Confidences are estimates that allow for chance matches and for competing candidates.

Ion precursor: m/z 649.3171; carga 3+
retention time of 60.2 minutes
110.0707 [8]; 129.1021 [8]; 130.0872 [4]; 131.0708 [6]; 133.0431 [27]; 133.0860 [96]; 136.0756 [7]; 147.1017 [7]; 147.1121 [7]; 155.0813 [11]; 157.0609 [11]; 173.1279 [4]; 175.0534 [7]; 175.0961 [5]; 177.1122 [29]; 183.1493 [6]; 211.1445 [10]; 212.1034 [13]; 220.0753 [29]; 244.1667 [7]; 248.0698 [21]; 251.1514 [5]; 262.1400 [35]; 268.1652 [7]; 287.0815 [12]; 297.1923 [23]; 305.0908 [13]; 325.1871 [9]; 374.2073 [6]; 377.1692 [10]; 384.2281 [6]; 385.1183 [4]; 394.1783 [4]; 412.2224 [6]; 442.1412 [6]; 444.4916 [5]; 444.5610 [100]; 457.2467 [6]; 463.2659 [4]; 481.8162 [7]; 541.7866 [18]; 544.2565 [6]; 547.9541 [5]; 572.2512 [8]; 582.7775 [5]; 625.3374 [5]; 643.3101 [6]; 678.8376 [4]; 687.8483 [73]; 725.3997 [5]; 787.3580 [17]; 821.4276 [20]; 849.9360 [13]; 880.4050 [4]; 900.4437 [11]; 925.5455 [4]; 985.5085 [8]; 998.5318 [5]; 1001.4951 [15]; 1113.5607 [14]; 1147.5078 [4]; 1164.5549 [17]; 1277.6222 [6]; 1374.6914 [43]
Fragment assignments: y1 147.1121, y2 262.1400, y3 377.1692, y7 787.3580, y7++ 394.1783, y8 900.4437, y9 1001.4951, y10 1164.5549, y10++ 582.7775, y11 1277.6222, y12 1374.6914, y12++ 687.8483, y15++ 821.4276, y15+++ 547.9541, y16++ 849.9360, b2 248.0698, b3 305.0908, b6 572.2512, y1-H2O 129.1021, y1-NH3 130.0872, y12-H2O++ 678.8376, b3-H2O 287.0815, a1 133.0431, a2 220.0753, a6 544.2565, p-H2O+++ 643.3101, internal GP 155.0813, internal LP-CO 183.1493, internal LP 211.1445, internal GPG 212.1034, internal LH 251.1514, internal PGL 268.1652, internal GPGL 325.1871, internal PLY 374.2073, internal PLYTLH 725.3997, imm. H 110.0707, imm. Y 136.0756
Leading candidate: C(cam)SGPGLPLYTLHSSVN(deam)DK
Estimated confidence: firm
Runners-up: none
Mods: carbamidomethylation on C1 and deamidation on N16 | Explained intensity: 56% | Bond coverage: 11 of 17 | Observed mass: 1944.929 Da | Residues whose order the peaks leave open: C1-S2, P4-L6, H12-V15

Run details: The sample was obtained from Homo sapiens. Protease: trypsin. Fragmentation: HCD.